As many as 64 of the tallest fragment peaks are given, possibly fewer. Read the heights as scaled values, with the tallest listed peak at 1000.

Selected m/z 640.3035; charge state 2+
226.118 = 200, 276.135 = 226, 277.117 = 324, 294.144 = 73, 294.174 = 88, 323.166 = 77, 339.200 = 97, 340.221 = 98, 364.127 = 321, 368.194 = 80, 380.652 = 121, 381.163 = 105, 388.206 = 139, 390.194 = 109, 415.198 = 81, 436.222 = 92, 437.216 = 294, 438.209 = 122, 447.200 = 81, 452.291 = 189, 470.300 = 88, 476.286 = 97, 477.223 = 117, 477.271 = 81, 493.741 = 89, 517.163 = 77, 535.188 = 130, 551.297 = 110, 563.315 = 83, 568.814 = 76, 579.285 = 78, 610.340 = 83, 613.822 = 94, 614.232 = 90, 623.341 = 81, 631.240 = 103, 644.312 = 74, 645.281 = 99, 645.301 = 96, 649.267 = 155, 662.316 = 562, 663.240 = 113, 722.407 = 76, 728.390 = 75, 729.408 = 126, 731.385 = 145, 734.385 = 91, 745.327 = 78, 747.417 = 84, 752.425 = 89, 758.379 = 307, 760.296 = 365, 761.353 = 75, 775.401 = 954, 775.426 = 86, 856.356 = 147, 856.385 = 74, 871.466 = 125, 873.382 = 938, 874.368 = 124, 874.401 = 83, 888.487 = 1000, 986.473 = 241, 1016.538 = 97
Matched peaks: y(2) 294.144, b(3) 364.127, b(5) 535.188, b(7) 760.296, b(8) 873.382, b(9) 986.473, y(2)-H2O 276.135, y(2)-NH3 277.117, y(6)-NH3 728.390, b(4)-H3PO4 323.166, b(5)-H3PO4 437.216, b(6)-H2O 614.232, b(7)-H3PO4 662.316, b(8)-H3PO4 775.401, b(8)-NH3 856.356, b(9)-H3PO4 888.487, b(10)-H3PO4 1016.538, int(PQ) 226.118, int(PQL) 339.200, int(PVGN) 368.194
Candidate sequences:
#1 S(ph)PVGNPQLIQF (almost certain)
PTMs: phosphorylation on S1
Precursor mass error: -6.6 ppm
Explained intensity: 58%
Bonds covered: 5 of 10
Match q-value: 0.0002
Organism: Homo sapiens
Measured neutral mass: 1278.592 Da
Peptide ends: one end was not made by the enzyme

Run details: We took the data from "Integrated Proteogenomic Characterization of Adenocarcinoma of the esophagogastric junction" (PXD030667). The biological source of the sample is Homo sapiens. Proteins were proteolysed with trypsin. Acquisition was done on autoflex.